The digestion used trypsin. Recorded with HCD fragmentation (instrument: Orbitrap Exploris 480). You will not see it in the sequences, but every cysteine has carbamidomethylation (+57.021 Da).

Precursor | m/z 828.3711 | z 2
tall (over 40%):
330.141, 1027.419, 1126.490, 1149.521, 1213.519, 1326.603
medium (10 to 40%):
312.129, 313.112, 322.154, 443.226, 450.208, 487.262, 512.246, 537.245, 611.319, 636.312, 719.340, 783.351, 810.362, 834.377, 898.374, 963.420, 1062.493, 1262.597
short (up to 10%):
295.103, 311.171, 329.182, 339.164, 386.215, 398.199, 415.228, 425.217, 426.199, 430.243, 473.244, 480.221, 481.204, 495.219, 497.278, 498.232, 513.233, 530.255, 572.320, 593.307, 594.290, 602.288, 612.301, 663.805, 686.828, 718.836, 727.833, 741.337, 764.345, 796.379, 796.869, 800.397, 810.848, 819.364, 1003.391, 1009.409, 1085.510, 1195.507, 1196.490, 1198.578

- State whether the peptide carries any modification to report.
  Yes, it bears oxidation on M9 and oxidation on M13.

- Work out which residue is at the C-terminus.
  R = arginine.

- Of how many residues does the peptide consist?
  A total of 14 residues.

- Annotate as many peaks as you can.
  322.15 y2; 450.21 y3; 537.25 y4; 636.31 y5; 783.35 y6; 898.37 y7; 1027.42 y8; 1126.49 y9; 1213.52 y10; 1326.60 y11; 663.81 y11^2; 727.83 y12^2; 330.14 b3; 443.23 b4; 530.26 b5; 386.22 y3-CH4SO; 473.24 y4-CH4SO; 834.38 y7-CH4SO; 963.42 y8-CH4SO; 1009.41 y8-H2O; 1062.49 y9-CH4SO; 1149.52 y10-CH4SO; 1195.51 y10-H2O; 1196.49 y10-NH3; 1262.60 y11-CH4SO; 718.84 y12-H2O^2; 312.13 b3-H2O; 313.11 b3-NH3; 425.22 b4-H2O; 426.20 b4-NH3; 512.25 b5-H2O; 513.23 b5-NH3; 611.32 b6-H2O; 612.30 b6-NH3; 741.34 b7-NH3; 415.23 a4; 819.36 p-H2O^2; 311.17 internal-SQL-H2O; 329.18 internal-SQL; 719.34 y12-H2O^2 M+1

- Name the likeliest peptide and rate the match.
  NSQLSVEDM(+15.99)VSQM(+15.99)R
Confidence in the match: 0.99

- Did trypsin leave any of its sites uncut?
  None present.